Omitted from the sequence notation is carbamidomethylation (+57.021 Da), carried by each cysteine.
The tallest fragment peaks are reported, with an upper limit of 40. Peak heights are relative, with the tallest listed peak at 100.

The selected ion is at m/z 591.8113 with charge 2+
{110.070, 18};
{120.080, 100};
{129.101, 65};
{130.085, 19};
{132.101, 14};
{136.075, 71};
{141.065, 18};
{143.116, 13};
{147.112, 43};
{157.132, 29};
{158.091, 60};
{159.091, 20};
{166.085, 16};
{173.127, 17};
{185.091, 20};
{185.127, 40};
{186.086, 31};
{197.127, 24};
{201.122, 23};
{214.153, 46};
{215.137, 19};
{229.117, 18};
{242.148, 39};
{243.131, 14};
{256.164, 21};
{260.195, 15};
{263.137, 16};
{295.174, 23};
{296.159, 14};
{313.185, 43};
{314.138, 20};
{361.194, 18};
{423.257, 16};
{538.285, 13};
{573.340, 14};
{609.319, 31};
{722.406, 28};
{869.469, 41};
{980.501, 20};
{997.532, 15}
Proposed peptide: NAQFLADYLK (prob. 99%)
Modifications: none
Precursor mass error: -0.0 ppm
Intensity explained: 58%
Bonds covered: 8 of 9
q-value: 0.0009
Measured neutral mass: 1181.608 Da
Order not fixed by the main ion series: N1-A2
Matched peaks: 147.112: y1; 260.195: y2; 423.257: y3; 538.285: y4; 609.319: y5; 722.406: y6; 869.469: y7; 997.532: y8; 186.086: b2; 129.101: y1-H2O; 130.085: y1-NH3; 296.159: y5-H2O++; 980.501: y8-NH3; 158.091: a2; 157.132: internal-LA-CO; 185.127: internal-LA; 120.080: imm(F); 136.075: imm(Y)

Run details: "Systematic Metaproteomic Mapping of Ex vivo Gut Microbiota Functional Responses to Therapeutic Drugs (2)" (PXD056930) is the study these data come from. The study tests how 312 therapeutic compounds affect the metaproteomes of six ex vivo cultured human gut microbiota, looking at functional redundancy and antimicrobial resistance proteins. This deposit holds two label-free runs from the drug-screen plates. Enzymatic digestion was performed using trypsin. Data were collected with HCD fragmentation on Orbitrap Exploris 480.